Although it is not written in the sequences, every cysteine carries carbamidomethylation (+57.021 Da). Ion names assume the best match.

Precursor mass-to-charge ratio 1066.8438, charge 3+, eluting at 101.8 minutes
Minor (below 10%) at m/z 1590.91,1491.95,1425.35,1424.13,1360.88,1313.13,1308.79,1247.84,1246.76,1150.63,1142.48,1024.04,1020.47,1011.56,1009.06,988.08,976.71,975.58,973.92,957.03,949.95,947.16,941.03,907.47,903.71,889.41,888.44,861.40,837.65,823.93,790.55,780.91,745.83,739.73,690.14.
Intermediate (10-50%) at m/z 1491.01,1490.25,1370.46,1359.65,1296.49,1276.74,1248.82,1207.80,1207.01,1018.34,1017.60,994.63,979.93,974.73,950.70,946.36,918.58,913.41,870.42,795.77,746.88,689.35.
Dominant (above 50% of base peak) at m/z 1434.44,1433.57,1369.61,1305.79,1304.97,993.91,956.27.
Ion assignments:
* 1308.79 = y12
* 1020.47 = y19²⁺
* 907.47 = b8
* 1359.65 = b12
* 745.83 = b13²⁺
* 795.77 = b14²⁺
* 823.93 = b15²⁺
* 888.44 = b16²⁺
* 946.36 = b17²⁺
* 974.73 = b18²⁺
* 1207.01 = b22²⁺
* 1304.97 = b24²⁺
* 870.42 = b24³⁺
* 1369.61 = b25²⁺
* 913.41 = b25³⁺
* 1433.57 = b26²⁺
* 993.91 = b27³⁺
* 1017.60 = b28³⁺
* 1424.13 = b26-H2O²⁺
Best match: LPVSYIFSHDSLMVGEDGPTHEPVEQLAM (almost certain)
Molecular formula: C142H216N34O46S2 | Theoretical neutral mass: 3197.5049 Da | Precursor mass error: +1.4 ppm | Matched intensity: 47% | Bonds covered: 15 of 28 | Neutral mass: 3197.510 Da | Cleavage: one end was not made by the enzyme | Stretches of unproven order: L1-S8, H9-D10, S11-L12, P19-E22, P23-V24

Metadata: The study's record names Mesomycoplasma hyopneumoniae 232 and Mycoplasma feriruminatoris. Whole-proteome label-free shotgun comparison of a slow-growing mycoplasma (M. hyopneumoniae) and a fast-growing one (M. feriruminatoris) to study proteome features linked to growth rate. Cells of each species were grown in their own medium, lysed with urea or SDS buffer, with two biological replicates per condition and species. Conditions of this sample: strain: 232; material: cells; medium: Hayflick medium without glucose with 0.5% sodium pyruvate; time: 48 h growth. Protease for the digest: trypsin. The instrument in this experiment was LTQ Orbitrap Velos; ions were fragmented by CID. Fragment tolerance: 0.5 m/z.